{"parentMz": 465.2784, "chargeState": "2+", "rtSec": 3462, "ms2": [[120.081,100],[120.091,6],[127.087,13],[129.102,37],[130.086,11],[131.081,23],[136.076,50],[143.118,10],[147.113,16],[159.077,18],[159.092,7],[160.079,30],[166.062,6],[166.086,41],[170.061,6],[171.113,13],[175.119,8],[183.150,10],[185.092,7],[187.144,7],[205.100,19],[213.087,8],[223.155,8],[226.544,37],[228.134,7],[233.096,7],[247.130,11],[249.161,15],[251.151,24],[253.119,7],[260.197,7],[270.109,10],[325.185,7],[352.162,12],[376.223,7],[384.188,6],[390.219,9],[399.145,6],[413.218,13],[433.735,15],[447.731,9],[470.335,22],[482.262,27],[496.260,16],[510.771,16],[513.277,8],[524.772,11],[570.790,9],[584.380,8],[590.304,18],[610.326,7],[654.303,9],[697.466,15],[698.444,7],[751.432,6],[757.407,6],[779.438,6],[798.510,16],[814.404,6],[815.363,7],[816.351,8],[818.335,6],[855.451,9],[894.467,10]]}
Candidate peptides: {"MTLNPIIK": "90%"}
PTMs: none | Precursor error: +0.7 ppm | Cleavages seen: 6 of 7 | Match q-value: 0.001 | Protein: 5'-nucleotidase/2',3'-cyclic phosphodiesterase-like hydrolase (Ferpe_1001, H9UC67) | Position in protein: 561-568 | Taxon: Fervidobacterium pennivorans | Neutral mass: 928.542 Da | Termini: one end was not made by the enzyme | Residues the ladder does not order: P5-I6
Assigned peaks: y1 (147.113) | y2 (260.197) | y4 (470.335) | y5 (584.380) | y6 (697.466) | y7 (798.510) | b2 (233.096) | y1-H2O (129.102) | y1-NH3 (130.086) | a2 (205.100)

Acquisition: Source species: Fervidobacterium pennivorans DSM 9078. Sample details: strain: DSM 9078; genome: CP003260. The protease here was trypsin. Measurements were performed with Orbitrap Exploris 480 as the instrument.